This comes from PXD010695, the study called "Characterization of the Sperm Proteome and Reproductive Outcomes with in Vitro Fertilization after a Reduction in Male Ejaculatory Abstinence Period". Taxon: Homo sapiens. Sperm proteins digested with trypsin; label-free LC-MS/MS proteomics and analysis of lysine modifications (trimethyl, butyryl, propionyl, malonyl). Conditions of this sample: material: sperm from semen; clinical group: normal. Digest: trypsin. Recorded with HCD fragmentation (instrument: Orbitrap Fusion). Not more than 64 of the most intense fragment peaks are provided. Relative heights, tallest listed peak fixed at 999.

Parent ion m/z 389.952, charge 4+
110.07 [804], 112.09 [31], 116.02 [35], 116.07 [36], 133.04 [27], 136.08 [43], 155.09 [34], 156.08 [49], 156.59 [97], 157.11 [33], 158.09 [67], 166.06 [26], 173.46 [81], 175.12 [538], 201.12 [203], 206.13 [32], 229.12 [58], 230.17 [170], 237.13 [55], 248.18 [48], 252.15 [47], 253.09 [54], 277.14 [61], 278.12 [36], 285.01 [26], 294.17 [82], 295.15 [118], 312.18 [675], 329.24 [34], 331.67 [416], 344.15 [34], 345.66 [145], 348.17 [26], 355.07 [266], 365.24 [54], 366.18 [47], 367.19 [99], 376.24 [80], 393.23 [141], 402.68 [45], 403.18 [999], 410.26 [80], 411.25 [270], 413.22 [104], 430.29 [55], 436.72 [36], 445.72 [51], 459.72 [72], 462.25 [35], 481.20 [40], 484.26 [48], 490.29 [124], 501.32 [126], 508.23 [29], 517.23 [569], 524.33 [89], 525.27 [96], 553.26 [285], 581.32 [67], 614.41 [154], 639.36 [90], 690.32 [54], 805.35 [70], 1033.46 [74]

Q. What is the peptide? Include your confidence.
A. [TMT6plex]-YC[Carbamidomethyl]HDLDIVHR [confident, 99%]

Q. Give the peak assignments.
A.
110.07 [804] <Imm-H>, 112.09 [31] <Imm-R-NH3>, 116.02 [35] <?>, 116.07 [36] <?>, 133.04 [27] <Imm-C(cam)>, 136.08 [43] <Imm-Y>, 155.09 [34] <?>, 156.08 [49] <?>, 156.59 [97] <y2^2+>, 157.11 [33] <y1-H2O>, 158.09 [67] <y1-NH3>, 166.06 [26] <?>, 173.46 [81] <?>, 175.12 [538] <y1>, 201.12 [203] <int. DL-CO>, 206.13 [32] <y3^2+>, 229.12 [58] <int. DL>, 230.17 [170] <whole tag>, 237.13 [55] <int. VH>, 248.18 [48] <?>, 252.15 [47] <?>, 253.09 [54] <int. HD>, 277.14 [61] <?>, 278.12 [36] <?>, 285.01 [26] <?>, 294.17 [82] <y2-H2O>, 295.15 [118] <y2-NH3>, 312.18 [675] <y2>, 329.24 [34] <?>, 331.67 [416] <?>, 344.15 [34] <int. DLD>, 345.66 [145] <b3^2+>, 348.17 [26] <?>, 355.07 [266] <?>, 365.24 [54] <a1>, 366.18 [47] <int. HDL>, 367.19 [99] <?>, 376.24 [80] <?>, 393.23 [141] <b1>, 402.68 [45] <?>, 403.18 [999] <b4^2+>, 410.26 [80] <?>, 411.25 [270] <y3>, 413.22 [104] <?>, 430.29 [55] <?>, 436.72 [36] <?>, 445.72 [51] <?>, 459.72 [72] <b5^2+>, 462.25 [35] <?>, 481.20 [40] <int. HDLD>, 484.26 [48] <?>, 490.29 [124] <?>, 501.32 [126] <?>, 508.23 [29] <b6-H2O^2+>, 517.23 [569] <b6^2+>, 524.33 [89] <y4>, 525.27 [96] <a2>, 553.26 [285] <b2>, 581.32 [67] <?>, 614.41 [154] <?>, 639.36 [90] <y5>, 690.32 [54] <b3>, 805.35 [70] <b4>, 1033.46 [74] <b6>
Probably mixed in: [TMT6plex]-VTAIHIDPATHR, 4+, precursor 390.73. Ions: 413.22 is y3; 430.29 is b2; 484.26 is y4; 501.32 is b3; 581.32 is y5; 614.41 is b4